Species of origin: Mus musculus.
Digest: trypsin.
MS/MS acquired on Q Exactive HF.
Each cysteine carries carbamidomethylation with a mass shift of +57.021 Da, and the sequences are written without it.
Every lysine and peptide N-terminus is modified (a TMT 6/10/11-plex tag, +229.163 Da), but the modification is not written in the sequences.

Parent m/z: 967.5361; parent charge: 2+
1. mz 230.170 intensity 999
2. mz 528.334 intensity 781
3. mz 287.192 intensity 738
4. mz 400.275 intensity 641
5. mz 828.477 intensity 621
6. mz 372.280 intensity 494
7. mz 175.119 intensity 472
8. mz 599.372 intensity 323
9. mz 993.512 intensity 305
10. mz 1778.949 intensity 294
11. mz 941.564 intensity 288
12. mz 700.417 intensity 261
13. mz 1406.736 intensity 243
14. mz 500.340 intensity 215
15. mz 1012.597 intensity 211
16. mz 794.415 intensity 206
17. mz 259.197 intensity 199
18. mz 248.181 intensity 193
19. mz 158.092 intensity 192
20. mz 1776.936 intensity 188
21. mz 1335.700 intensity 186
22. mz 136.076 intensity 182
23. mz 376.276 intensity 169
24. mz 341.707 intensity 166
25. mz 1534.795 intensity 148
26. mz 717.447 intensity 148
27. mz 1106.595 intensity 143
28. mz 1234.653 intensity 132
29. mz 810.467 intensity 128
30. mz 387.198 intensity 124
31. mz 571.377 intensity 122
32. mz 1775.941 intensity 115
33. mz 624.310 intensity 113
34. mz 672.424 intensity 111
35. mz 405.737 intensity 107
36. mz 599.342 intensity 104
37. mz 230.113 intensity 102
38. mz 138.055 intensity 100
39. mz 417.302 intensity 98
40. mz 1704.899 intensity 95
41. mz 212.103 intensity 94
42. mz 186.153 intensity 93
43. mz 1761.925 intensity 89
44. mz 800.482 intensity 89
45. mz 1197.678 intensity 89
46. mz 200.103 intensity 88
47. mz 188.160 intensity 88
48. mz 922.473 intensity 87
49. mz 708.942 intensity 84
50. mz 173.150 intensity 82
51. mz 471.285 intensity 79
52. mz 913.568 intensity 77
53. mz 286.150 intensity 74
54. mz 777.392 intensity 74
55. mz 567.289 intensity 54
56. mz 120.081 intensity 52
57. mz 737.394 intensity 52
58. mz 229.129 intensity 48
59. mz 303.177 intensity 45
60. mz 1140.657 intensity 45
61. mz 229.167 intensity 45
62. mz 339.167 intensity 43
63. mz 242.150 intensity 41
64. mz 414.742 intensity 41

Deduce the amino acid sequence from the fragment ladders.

With a charge of 2+, the precursor at m/z 967.5361 amounts to 1933.058 Da as a neutral molecule.

The y ladder begins at 19.018 (water plus a proton) and is read from the C-terminus:
y1 175.119: +156.101 = R
y ion 303.177: +128.058 = a gap that fits Q, or A + G (order open)
y ion 567.289: +264.112 = a gap that fits T + Y (order open)
y ion 624.310: +57.021 = G
y ion 737.394: +113.084 = L/I
y ion 794.415: +57.021 = G
y ion 922.473: +128.058 = Q
y ion 993.512: +71.039 = A
y ion 1106.595: +113.083 = L/I
y ion 1234.653: +128.058 = Q
y ion 1335.700: +101.047 = T
y ion 1406.736: +71.036 = A
y ion 1534.795: +128.059 = Q
Delta mass, final y ion to intact peptide (MH+): 399.27 = a gap that fits A + V, or G + L/I, after taking off the terminal +229.16 (order open)

b series, N-terminal end first, starting from the mass of a proton (1.007):
b1 287.192: +286.185 = G with the terminal +229.16
b2 400.275: +113.083 = L/I
b3 528.334: +128.059 = Q
b4 599.372: +71.038 = A
b5 700.417: +101.045 = T
b6 828.477: +128.060 = Q
b7 941.564: +113.087 = L/I
b8 1012.597: +71.033 = A
b9 1140.657: +128.060 = Q
b10 1197.678: +57.021 = G

Result: GLQATQLAQGLG[gap 264.112][gap 128.058]R, incomplete where a mass is shown. L stands for leucine or isoleucine, which have the same mass.

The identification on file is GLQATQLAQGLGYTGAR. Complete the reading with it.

- YT: calculated 264.111, observed 264.112
- GA: calculated 128.059, observed 128.058
Peptide mass: 1933.058 Da (calculated).

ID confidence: 99%
Interpreted peaks:
ion	m/z
immonium Y	136.076
y1-NH3	158.092
y1	175.119
internal QA	200.103
internal TQ-H2O	212.103
y2-NH3	229.129
internal TQ	230.113
whole tag	230.170
internal LQ	242.150
a1	259.197
y3-NH3	286.150
b1	287.192
y3	303.177
a2	372.280
y4-NH3	387.198
b2	400.275
a3	500.340
b3	528.334
y5	567.289
a4	571.377
b4	599.372
y6	624.310
a5	672.424
b5	700.417
y7	737.394
y8-NH3	777.392
y8	794.415
a6	800.482
b6-H2O	810.467
b6	828.477
a7	913.568
y9	922.473
b7	941.564
y10	993.512
b8	1012.597
y11	1106.595
b9	1140.657
b10	1197.678
y12	1234.653
y13	1335.700
y14	1406.736
y15	1534.795